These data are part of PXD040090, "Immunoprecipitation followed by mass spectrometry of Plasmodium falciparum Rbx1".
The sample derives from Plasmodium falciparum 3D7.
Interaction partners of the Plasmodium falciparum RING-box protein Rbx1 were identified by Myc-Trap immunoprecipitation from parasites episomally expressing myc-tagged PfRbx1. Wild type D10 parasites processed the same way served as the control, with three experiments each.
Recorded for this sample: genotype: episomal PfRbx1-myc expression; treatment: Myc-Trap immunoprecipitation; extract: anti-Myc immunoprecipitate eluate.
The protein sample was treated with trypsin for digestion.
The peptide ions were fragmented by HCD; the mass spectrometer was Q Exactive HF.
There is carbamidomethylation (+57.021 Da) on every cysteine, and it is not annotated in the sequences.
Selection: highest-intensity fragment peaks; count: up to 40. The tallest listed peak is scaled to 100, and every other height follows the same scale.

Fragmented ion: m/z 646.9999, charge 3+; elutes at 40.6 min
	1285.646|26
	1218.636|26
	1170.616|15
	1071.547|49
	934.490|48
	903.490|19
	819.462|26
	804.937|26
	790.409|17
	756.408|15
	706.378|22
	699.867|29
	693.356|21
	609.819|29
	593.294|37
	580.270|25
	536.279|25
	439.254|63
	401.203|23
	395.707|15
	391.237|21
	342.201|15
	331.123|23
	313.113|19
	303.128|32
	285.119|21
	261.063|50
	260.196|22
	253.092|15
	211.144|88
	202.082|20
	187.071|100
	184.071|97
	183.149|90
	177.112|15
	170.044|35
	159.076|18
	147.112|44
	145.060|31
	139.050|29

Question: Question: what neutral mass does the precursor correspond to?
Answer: M = (m/z − 1.00728) × 3 = 1937.978 Da.

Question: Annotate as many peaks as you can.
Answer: 145.060 b2; 147.112 y1; 159.076 int GE-CO; 183.149 int PL-CO; 184.071 b3-H2O; 187.071 int GE; 202.082 b3; 211.144 int PL; 253.092 int HD; 260.196 y2; 303.128 a4; 313.113 b4-H2O; 331.123 b4; 342.201 int LID; 391.237 y3; 439.254 int PLID; 536.279 y9^2; 593.294 y5; 699.867 y12^2; 706.378 y6; 756.408 y13^2; 804.937 y14^2; 819.462 y7; 934.490 y8; 1071.547 y9; 1170.616 y10; 1285.646 y11

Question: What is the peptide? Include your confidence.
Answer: GSGEPLIDVHDLISDMIK (prob. 0.99)

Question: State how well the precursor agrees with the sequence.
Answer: +0.5 ppm, based on a calculated m/z of 646.9996.

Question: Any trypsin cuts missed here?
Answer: No.